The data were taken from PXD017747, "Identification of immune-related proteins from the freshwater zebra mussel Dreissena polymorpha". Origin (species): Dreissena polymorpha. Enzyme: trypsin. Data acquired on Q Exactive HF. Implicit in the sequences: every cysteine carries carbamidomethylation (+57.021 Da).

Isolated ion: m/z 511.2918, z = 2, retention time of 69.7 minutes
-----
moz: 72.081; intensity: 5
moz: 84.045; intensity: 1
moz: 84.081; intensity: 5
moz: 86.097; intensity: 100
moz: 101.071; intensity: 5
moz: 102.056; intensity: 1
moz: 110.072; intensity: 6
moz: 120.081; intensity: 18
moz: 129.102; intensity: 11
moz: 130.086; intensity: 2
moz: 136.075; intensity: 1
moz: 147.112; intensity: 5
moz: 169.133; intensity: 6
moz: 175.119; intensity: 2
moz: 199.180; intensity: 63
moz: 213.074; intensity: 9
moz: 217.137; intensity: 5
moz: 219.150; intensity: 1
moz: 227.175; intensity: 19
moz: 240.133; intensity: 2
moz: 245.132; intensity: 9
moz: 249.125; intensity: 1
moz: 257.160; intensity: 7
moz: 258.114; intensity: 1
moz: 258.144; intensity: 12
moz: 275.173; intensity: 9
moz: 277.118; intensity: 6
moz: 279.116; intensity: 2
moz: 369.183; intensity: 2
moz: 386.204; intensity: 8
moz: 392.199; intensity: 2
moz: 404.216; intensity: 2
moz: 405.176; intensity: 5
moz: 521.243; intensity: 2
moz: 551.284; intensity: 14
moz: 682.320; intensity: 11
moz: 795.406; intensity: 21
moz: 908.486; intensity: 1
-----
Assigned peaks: y1 +K (147.112); y2 +Q (275.173); y3 +E (404.216); y4 +F (551.284); y5 +M (682.320); y6 +L (795.406); y7 +I (908.486); b2 +LI (227.175); y1-18 (129.102); y1-17 (130.086); y2-18 (257.160); y2-17 (258.144); y3-18 (386.204); a2 (199.180); int. LM-28 (217.137); int. LM (245.132); int. FE-28 (249.125); int. FE (277.118); int. MF (279.116); int. LMF (392.199); int. FEQ (405.176); int. LMFE (521.243); Imm-E-18 (84.045); Imm-K-17 (84.081); Imm-L/I (86.097); Imm-Q (101.071); Imm-E (102.056); Imm-F (120.081)
Rank 1: LILMFEQK (prob. 99%)
PTMs: none
Calculated monoisotopic mass: 1020.5678 Da
Precursor error: +1.2 ppm
Explained intensity: 91%
Cleavages seen: 7 of 7
From protein: EF-hand domain-containing protein (DPMN_051188, A0A9D4CHF6)
Species: Dreissena polymorpha
Stretches of unproven order: none